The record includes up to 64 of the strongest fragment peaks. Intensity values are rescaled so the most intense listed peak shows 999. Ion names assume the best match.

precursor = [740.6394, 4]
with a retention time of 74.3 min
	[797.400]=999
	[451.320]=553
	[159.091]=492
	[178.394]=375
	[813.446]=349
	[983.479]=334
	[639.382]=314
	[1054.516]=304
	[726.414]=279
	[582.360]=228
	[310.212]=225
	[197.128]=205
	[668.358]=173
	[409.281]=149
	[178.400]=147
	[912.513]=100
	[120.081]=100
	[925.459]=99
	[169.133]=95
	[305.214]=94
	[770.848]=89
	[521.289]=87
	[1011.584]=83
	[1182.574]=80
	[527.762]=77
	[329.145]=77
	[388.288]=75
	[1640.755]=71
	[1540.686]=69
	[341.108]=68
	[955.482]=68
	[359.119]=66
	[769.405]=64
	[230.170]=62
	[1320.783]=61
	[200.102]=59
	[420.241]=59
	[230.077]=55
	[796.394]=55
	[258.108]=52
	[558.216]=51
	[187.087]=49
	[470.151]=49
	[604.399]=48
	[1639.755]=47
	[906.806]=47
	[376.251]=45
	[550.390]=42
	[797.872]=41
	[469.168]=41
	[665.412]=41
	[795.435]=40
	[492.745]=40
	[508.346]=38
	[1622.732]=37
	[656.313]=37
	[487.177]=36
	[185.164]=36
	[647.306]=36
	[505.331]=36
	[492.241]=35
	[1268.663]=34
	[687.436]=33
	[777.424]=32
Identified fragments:
Imm-F: 120.081
Imm-W: 159.091
internal VP-CO: 169.133
internal VP: 197.128
internal AQ: 200.102
internal ND: 230.077
internal QE: 258.108
tag ion: 305.214
internal PVI: 310.212
internal AQE: 329.145
internal END-H2O: 341.108
internal END: 359.119
internal VPVI: 409.281
b1: 420.241
y1: 451.320
internal QEND: 487.177
internal PVIVV: 508.346
b2: 521.289
y2: 582.360
y3: 639.382
b3: 668.358
y4: 726.414
a4: 769.405
y5-H2O: 795.435
b4: 797.400
y5: 813.446
y6: 912.513
a5: 955.482
b5: 983.479
y7: 1011.584
b6: 1054.516
b7: 1182.574
y10: 1320.783
b10: 1540.686
b11-NH3: 1622.732
b11: 1639.755
b11+i: 1640.755
Ranked matches:
  [+304.2071]-DTFEWAQENDVPVIVVSSGMK[+304.2071] (0.99)
Modifications: a TMTpro tag on the N-terminus and a TMTpro tag on K21
Formula: C120[13C]14H209N27[15N]4O41S
Monoisotopic mass: 2958.5294 Da
Precursor mass error: -0.3 ppm
Source protein: Polyol phosphate phosphatase PYP1 (PYP1, P53981)
Species: Saccharomyces cerevisiae
Order not fixed by the main ion series: E8-D10, P12-I14

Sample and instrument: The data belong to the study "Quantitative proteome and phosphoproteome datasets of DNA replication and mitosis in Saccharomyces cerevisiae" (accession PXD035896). The sample derives from Saccharomyces cerevisiae. The sample: strain: W303; material: cells; genotype: wild type; medium: YEPD (yeast extract, peptone, glucose); method: TMT isobaric labelling. Peptides were produced with trypsin as the protease. The fragments were produced by HCD.